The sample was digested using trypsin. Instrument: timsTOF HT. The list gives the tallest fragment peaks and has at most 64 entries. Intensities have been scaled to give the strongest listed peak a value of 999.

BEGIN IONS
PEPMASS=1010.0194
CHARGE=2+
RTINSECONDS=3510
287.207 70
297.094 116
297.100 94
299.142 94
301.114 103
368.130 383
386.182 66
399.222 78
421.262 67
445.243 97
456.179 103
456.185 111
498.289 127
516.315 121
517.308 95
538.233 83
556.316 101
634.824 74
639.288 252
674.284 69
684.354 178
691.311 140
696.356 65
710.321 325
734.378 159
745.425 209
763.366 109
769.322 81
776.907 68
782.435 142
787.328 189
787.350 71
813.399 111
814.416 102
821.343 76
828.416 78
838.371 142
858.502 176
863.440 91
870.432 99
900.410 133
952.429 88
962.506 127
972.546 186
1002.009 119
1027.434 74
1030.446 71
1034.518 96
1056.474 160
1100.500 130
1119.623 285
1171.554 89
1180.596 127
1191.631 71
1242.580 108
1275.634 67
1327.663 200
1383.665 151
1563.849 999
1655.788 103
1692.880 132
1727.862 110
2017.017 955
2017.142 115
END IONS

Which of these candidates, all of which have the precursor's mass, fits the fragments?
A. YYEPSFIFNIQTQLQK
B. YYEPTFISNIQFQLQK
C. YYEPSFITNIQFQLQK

Option A, YYEPSFIFNIQTQLQK. Tally of matched b and y ions: 11 for A, 5 for B and 8 for C.

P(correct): 99%
Explained peaks: 1563.849 is y_13, 1119.623 is y_9, 745.425 is y_6, 787.328 is b_6, 972.546 is y_8, 858.502 is y_7, 782.435 is y_13++, 900.410 is b_7, 1692.880 is y_14, 516.315 is y_4, 1727.862 is b_14-NH3, 456.179 is b_3, 445.243 is int PSFI, 299.142 is a_2, 769.322 is b_6-H2O
Probable second peptide in the scan: NDAYQVFFAVEANGAFVR [z=2] - 301.114 is b_3, 838.371 is b_7, 863.440 is y_8, 962.506 is y_9, 1056.474 is b_9